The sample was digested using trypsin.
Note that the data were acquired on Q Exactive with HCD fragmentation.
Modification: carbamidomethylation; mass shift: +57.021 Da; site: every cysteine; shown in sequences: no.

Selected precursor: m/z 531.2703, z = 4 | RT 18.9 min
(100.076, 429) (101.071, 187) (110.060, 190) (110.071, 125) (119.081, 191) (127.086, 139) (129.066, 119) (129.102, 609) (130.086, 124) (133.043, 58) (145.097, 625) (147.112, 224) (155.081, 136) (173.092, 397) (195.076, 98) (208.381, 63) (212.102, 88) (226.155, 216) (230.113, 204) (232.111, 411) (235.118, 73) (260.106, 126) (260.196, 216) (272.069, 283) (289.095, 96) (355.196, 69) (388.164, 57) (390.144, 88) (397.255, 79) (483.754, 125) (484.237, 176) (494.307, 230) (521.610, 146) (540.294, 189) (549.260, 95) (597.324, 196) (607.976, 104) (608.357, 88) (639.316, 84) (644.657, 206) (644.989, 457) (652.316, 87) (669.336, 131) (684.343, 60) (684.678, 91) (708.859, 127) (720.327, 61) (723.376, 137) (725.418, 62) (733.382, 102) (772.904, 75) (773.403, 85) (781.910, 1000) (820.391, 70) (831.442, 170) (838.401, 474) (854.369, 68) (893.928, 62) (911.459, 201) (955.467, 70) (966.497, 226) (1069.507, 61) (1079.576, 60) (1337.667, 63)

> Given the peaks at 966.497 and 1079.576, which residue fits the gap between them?
It works out to 113.079, which fits leucine or isoleucine (L/I) (residue mass 113.084).

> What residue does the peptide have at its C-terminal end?
It is lysine (K).

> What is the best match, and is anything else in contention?
ATQCVPKEEIKDDNPHLK
Chance of being right: 0.99

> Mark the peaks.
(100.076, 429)[n/a] (101.071, 187)[immonium Q] (110.060, 190)[n/a] (110.071, 125)[immonium H] (119.081, 191)[n/a] (127.086, 139)[n/a] (129.066, 119)[n/a] (129.102, 609)[y1-H2O+] (130.086, 124)[y1-NH3+] (133.043, 58)[immonium C(cam)] (145.097, 625)[a2+] (147.112, 224)[y1+] (155.081, 136)[b2-H2O+] (173.092, 397)[b2+] (195.076, 98)[n/a] (208.381, 63)[n/a] (212.102, 88)[int NP] (226.155, 216)[int PK] (230.113, 204)[int TQ] (232.111, 411)[int CV-CO] (235.118, 73)[int PH] (260.106, 126)[int CV] (260.196, 216)[y2+] (272.069, 283)[n/a] (289.095, 96)[int QC] (355.196, 69)[int PKE] (388.164, 57)[int QCV] (390.144, 88)[int TQC] (397.255, 79)[y3+] (483.754, 125)[y8++] (484.237, 176)[int PKEE] (494.307, 230)[y4+] (521.610, 146)[y13+++] (540.294, 189)[y9++] (549.260, 95)[n/a] (597.324, 196)[int PKEEI] (607.976, 104)[y15+++] (608.357, 88)[n/a] (639.316, 84)[n/a] (644.657, 206)[n/a] (644.989, 457)[n/a] (652.316, 87)[n/a] (669.336, 131)[y11++] (684.343, 60)[y17+++] (684.678, 91)[y17+++ isotope] (708.859, 127)[n/a] (720.327, 61)[n/a] (723.376, 137)[y6+] (725.418, 62)[int PKEEIK] (733.382, 102)[y12++] (772.904, 75)[y13-H2O++] (773.403, 85)[y13-NH3++] (781.910, 1000)[y13++] (820.391, 70)[y7-H2O+] (831.442, 170)[y14++] (838.401, 474)[y7+] (854.369, 68)[n/a] (893.928, 62)[n/a] (911.459, 201)[y15++] (955.467, 70)[n/a] (966.497, 226)[y8+] (1069.507, 61)[n/a] (1079.576, 60)[y9+] (1337.667, 63)[y11+]

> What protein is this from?
GrpE protein homolog 1, mitochondrial (GRPEL1, Q9HAV7), residues 121 to 138.

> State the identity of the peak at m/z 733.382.
m/z 733.382, ion y12++, the last 12 residues (KEEIKDDNPHLK), charge 2+.

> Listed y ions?
y1, y2, y3, y4, y6, y7, y8, y9, y11, y12, y13, y14, y15 and y17.

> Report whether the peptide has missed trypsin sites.
The enzyme failed to cut after K7 and K11, giving a count of 2.